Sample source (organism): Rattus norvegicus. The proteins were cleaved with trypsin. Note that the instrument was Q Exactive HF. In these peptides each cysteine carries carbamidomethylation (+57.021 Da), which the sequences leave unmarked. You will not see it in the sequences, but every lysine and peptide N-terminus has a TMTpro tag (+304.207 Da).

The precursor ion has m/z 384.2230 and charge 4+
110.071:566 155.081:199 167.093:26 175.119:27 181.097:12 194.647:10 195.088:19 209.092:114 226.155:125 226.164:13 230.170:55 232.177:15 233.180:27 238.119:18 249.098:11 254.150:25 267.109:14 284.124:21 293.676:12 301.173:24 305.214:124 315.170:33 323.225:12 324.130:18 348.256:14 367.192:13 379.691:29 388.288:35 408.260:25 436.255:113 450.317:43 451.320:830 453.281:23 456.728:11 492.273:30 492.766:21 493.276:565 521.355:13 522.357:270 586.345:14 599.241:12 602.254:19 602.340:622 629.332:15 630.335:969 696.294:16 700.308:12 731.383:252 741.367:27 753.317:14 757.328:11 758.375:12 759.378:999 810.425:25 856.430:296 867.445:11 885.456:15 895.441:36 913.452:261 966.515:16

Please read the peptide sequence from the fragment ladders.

The precursor at m/z 384.2230, charge 4+, has a neutral mass of 1532.863 Da.

b ions in order from the N-terminus, measured from a proton (1.007):
b1 436.255: +435.248 = M with the terminal +304.21
b2 493.276: +57.021 = G
b3 630.335: +137.059 = H
b4 759.378: +129.043 = E
b5 856.430: +97.052 = P
b6 913.452: +57.022 = G
From the last b ion to the whole peptide (MH+ - H2O): 602.41 = a gap, not read here

From these steps alone: MGHEPG{602.41}.

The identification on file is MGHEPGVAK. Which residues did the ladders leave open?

VAK[TMTpro] weighs 602.408, for the gap of 602.41.
Its calculated mass is 1532.863 Da, and the precursor gives 1532.863.

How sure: 99%
Peak identities:
759.378: b4+
630.335: b3+
451.320: y1+
602.340: a3+
110.071: H immonium
493.276: b2+
856.430: b5+
522.357: y2+
913.452: b6+
731.383: a4+
155.081: internal PG
305.214: cleaved tag
436.255: b1+
895.441: b6-H2O+
741.367: b4-H2O+
167.093: internal GH-CO
254.150: internal PGV
408.260: a1+
284.124: internal EPG
195.088: internal GH
324.130: internal GHE
885.456: a6+
267.109: internal HE
226.164: y1++
249.098: internal HE-H2O